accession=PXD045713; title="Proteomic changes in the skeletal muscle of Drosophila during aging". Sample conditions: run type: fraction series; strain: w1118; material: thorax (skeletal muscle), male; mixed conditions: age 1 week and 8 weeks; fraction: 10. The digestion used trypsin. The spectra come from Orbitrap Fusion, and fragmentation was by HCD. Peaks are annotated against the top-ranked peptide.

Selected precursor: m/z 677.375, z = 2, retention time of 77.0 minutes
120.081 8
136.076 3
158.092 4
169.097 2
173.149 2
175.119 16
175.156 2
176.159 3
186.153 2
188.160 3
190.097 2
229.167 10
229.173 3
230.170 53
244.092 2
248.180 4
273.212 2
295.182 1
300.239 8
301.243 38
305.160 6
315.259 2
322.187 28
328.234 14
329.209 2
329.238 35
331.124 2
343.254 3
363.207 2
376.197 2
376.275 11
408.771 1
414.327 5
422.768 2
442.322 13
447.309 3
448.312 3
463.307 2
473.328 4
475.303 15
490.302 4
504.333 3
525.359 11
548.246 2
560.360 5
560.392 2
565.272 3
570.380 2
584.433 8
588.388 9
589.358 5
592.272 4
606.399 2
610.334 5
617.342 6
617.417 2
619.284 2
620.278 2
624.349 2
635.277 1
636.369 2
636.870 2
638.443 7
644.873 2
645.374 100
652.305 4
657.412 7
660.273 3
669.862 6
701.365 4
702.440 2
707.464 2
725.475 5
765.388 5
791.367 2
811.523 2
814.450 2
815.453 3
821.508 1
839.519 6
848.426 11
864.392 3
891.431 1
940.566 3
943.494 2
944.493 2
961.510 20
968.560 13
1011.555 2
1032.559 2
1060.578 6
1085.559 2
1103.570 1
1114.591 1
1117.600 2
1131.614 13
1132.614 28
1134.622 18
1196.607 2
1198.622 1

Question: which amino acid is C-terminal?
Arginine, symbol R.

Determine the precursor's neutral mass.
The expression (m/z − 1.00728) × 2 evaluates to 1352.735 Da.

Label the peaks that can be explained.
645.374 precursor-CH4SO^2, 230.170 intact tag, 301.243 a1, 329.238 b1, 322.187 y2, 961.510 y8-CH4SO, 175.119 y1, 968.560 b7-CH4SO, 442.322 b2, 848.426 y7-CH4SO, 525.359 b3-CH4SO, 120.081 imm F, 638.443 b4-CH4SO, 839.519 b6-CH4SO, 305.160 y2-NH3, 414.327 a2, 765.388 y6, 725.475 b5-CH4SO, 589.358 b3, 158.092 y1-NH3, 652.305 y5, 565.272 y4, 1032.559 b7, 702.440 b4, 331.124 int(SNE), 548.246 y4-NH3, 635.277 y5-NH3

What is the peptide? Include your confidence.
[TMT6plex]-VLM[Oxidation]ISNEFR (confidence 99%)
Likely also present: [TMT6plex]-VEGEGLEASIGVPPSK[TMT6plex], 3+, precursor 676.38. Ions: 376.275 y1, 463.307 y2, 560.360 y3, 657.412 y4, 701.365 b5, 814.450 b6, 943.494 b7